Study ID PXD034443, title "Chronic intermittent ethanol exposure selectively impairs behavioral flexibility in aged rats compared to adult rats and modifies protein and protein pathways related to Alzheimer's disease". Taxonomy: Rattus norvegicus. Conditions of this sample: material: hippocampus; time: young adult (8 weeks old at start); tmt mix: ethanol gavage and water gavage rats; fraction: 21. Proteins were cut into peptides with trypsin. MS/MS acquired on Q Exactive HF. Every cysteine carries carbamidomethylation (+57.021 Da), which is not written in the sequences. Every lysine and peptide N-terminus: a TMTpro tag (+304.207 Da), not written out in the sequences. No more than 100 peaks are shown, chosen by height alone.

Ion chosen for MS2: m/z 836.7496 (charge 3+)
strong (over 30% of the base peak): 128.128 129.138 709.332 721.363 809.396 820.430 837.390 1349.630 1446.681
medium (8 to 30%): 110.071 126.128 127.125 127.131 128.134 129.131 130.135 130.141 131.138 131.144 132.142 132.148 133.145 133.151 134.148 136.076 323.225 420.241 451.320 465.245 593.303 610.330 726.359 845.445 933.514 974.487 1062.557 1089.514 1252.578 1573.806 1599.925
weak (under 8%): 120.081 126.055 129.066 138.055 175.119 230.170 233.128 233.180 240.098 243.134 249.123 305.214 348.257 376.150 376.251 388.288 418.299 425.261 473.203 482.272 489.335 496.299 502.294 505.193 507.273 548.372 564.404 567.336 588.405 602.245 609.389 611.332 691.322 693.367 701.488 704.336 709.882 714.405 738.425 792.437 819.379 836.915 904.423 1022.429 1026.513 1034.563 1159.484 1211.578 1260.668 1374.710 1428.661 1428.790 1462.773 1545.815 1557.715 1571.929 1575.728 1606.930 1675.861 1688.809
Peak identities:
y1+	175.12
y3+	425.26
y4+	496.30
y5+	567.34
y6+	714.41
y7+	845.45
y8+	974.49
y9+	1089.51
y10+	1252.58
y11+	1349.63
y12+	1446.68
y13+	1575.73
y14+	1688.81
b1+	465.25
b2+	593.30
b3+	721.36
b4+	820.43
b5+	933.51
b6+	1062.56
y12-H2O+	1428.66
y13-H2O+	1557.72
b3-NH3+	704.34
a3+	693.37
a4+	792.44
a6+	1034.56
int(LE)	243.13
int(PYD)	376.15
int(PPYD)	473.20
int(PYDE)	505.19
int(PPYDE)	602.25
imm. H	110.07
imm. F	120.08
imm. Y	136.08
intact tag	305.21
reporter	126.13
reporter	127.13
reporter	127.13
reporter	128.13
reporter	128.13
reporter	129.13
reporter	129.14
reporter	130.14
reporter	130.14
reporter	131.14
reporter	131.14
reporter	132.14
reporter	132.15
reporter	133.15
reporter	133.15
reporter	134.15
Rank 1: CQQVLEPPYDEMFAAHLR
P(correct): 99%
Not ruled out: nothing close
Monoisotopic mass: 2507.2262 Da
Mass error: +0.3 ppm
Share of listed intensity explained: 66%
Protein match: PCI domain-containing protein 2 (Pcid2, A0ABK0LYJ9)
Residues: 50-67
Precursor neutral mass: 2507.227 Da
Residues whose order the peaks leave open: H16-L17